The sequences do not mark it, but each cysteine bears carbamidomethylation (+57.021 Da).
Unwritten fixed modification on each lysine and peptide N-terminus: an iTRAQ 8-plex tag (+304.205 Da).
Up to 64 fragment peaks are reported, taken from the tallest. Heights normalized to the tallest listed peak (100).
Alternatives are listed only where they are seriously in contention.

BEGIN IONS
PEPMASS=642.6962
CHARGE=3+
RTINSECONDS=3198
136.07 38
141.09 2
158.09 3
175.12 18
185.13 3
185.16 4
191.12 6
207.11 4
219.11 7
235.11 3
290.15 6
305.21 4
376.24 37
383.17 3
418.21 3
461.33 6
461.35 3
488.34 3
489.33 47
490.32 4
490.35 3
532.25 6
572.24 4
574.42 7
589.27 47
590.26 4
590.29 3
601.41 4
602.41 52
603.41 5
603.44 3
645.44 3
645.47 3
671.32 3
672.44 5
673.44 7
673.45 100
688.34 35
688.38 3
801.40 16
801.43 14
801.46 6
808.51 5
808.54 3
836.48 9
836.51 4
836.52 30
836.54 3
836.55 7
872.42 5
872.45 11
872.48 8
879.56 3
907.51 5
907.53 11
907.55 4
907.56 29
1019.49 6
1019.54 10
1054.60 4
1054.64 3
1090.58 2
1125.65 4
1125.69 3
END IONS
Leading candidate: ALLAYAFALVGNQDR (prob. 0.99)
Elemental formula: C81[13C]7H140N23[15N]O24
Calculated monoisotopic mass: 1925.0678 Da
From protein: Alpha-2-macroglobulin (A2M, A0ABI7YCN6)
Protein positions: 1138-1152
Precursor neutral mass: 1925.067 Da
Residues whose order the peaks leave open: none
What each peak is:
b4	673.45
b3	602.41
b2	489.33
y5	589.27
immonium Y	136.07
b1	376.24
y6	688.34
b5	836.52
y1	175.12
y7	801.43
y8	872.45
y9	1019.54
AF internal	219.11
a3	574.42
AF-CO internal	191.12
y4	532.25
y2	290.15
a2	461.33
AY-CO internal	207.11
b6	907.55
b8	1125.65
y5-NH3	572.24
LA internal	185.13
y6-NH3	671.32
AY internal	235.11
a6	879.56
y1-NH3	158.09
b7	1054.64
y3	418.21
y10	1090.58

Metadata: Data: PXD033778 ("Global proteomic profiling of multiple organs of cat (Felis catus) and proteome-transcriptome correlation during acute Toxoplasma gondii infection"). Sample: Felis catus. Digestion enzyme: trypsin. Instrument | TripleTOF 5600.